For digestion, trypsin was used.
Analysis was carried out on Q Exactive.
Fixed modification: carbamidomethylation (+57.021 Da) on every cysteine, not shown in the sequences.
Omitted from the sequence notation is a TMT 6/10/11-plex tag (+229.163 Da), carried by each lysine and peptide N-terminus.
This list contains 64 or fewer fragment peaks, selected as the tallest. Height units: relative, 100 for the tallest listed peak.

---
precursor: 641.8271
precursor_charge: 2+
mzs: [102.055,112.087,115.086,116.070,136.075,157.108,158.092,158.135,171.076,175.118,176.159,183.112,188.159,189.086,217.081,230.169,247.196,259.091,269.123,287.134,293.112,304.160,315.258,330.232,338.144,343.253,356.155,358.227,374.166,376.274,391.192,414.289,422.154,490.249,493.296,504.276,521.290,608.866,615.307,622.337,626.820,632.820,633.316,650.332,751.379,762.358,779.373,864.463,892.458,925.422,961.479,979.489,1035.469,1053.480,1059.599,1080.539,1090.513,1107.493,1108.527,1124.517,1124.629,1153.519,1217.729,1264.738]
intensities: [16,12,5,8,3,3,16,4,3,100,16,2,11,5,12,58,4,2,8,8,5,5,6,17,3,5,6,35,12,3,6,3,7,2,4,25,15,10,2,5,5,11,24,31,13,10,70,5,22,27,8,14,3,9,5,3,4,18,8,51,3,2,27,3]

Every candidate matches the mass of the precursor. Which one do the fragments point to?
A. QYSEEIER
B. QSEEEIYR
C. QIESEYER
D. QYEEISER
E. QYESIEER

D fits best. Number of matched b and y ions: 8 for A, 4 for B, 6 for C, 14 for D and 10 for E.

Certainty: confident
Explained peaks: 175.118 y(1) | 779.373 b(4) | 230.169 cleaved tag | 358.227 b(1) | 650.332 b(3) | 925.422 y(7) | 504.276 y(4) | 633.316 y(5) | 892.458 b(5) | 330.232 a(1) | 158.092 y(1)-NH3 | 102.055 immonium E | 521.290 b(2) | 979.489 b(6) | 751.379 a(4) | 374.166 y(3)-NH3 | 217.081 int(SE) | 112.087 immonium R-NH3 | 632.820 prec-H2O++ | 762.358 y(6) | 1108.527 b(7) | 961.479 b(6)-H2O | 287.134 y(2)-NH3 | 422.154 int(YEE) | 391.192 y(3) | 622.337 a(3) | 189.086 int(SE-CO) | 864.463 a(5) | 304.160 y(2) | 293.112 int(YE) | 493.296 a(2) | 1090.513 b(7)-H2O | 1080.539 a(7) | 157.108 y(1)-H2O | 136.075 immonium Y | 615.307 y(5)-H2O | 259.091 int(EE)